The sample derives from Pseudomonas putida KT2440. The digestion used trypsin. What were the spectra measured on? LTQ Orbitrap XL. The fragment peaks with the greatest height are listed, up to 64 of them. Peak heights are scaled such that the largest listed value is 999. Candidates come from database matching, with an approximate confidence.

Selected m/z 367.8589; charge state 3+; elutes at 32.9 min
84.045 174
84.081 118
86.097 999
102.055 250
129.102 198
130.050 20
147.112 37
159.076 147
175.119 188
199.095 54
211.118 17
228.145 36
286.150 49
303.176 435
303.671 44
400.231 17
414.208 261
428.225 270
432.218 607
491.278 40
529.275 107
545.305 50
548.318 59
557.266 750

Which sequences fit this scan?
{"ARAEEIEQR": "near certain"}

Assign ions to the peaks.
175.119 (y_1), 303.176 (y_2), 432.218 (y_3), 545.305 (y_4), 228.145 (b_2), 428.225 (b_4), 557.266 (b_5), 286.150 (y_2-NH3), 414.208 (y_3-H2O), 211.118 (b_2-NH3), 400.231 (a_4), 529.275 (a_5), 84.045 (immonium E-H2O), 86.097 (immonium L/I), 102.055 (immonium E)